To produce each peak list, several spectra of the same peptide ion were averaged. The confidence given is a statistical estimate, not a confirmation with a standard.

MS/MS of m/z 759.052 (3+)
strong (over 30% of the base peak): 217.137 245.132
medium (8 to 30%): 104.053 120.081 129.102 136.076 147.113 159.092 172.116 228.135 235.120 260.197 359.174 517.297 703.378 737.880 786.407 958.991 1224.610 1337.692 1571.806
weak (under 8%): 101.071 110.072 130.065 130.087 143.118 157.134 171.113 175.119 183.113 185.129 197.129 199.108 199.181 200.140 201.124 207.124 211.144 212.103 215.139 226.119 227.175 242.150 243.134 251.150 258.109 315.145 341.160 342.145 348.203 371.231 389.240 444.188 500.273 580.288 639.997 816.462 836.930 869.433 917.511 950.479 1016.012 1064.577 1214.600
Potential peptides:
1) MLNPFTPHIC[Carbamidomethyl]FTLWQELK | 0.99
Molecular formula: C107H159N25O26S2; Monoisotopic mass: 2274.1330 Da; Intensity explained: 84%; Protein match: Leucine--tRNA ligase (leuS, P07813); Location: 760-777; Organism: Escherichia coli
Ion assignments:
217.137  a2
245.132  b2
104.053  imm(M)
129.102  y1-18
120.081  imm(F)
786.407  y12^2+
235.120  int(PH)
1224.610  y9
359.174  b3
147.113  y1
159.092  imm(W)
228.135  int(LN)
1571.806  y12
703.378  y5
260.197  y2
958.991  y15^2+
737.880  y11^2+
1337.692  y10
517.297  y4
130.087  y1-17
110.072  imm(H)
200.140  int(LN-28)
917.511  y7
816.462  y6
212.103  int(NP)
1064.577  y8
371.231  y3-18
171.113  int(TP-28)
215.139  int(TL)
836.930  y13^2+
389.240  y3
199.108  int(TP)
315.145  int(WQ)
243.134  int(EL)
258.109  int(QE)
342.145  b3-17
444.188  int(WQE)
341.160  b3-18
580.288  int(PFTPH)
950.479  y15-17^2+
500.273  y4-17
101.071  imm(Q)
1016.012  y16^2+
348.203  int(PHI)
197.129  int(TL-18)
251.150  int(HI)
207.124  int(PH-28)

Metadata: The sample under study is from Escherichia coli. The data were collected using HCD fragmentation.